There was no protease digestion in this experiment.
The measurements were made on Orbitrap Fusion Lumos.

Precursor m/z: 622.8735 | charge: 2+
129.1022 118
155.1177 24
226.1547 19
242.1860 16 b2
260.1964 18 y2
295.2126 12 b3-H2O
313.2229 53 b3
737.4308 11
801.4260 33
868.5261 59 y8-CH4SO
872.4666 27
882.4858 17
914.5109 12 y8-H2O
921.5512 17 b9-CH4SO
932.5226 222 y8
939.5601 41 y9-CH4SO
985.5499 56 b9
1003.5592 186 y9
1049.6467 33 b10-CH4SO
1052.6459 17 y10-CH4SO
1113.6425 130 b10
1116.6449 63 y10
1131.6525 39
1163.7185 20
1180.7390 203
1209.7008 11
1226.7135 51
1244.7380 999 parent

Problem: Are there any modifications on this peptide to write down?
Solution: Yes, the peptide carries oxidation on M6.

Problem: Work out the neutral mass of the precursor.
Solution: 1243.732 Da, calculated as (m/z − 1.00728) × 2.

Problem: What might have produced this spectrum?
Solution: {"KLAPAM(+15.99)KTQKL": 0.99}

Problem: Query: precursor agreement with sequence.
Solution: Error +0.2 ppm vs. calculated m/z 622.8734.

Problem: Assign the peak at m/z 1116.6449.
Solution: That peak, m/z 1116.6449, is y10: the last 10 residues (LAPAMKTQKL), charge 1+.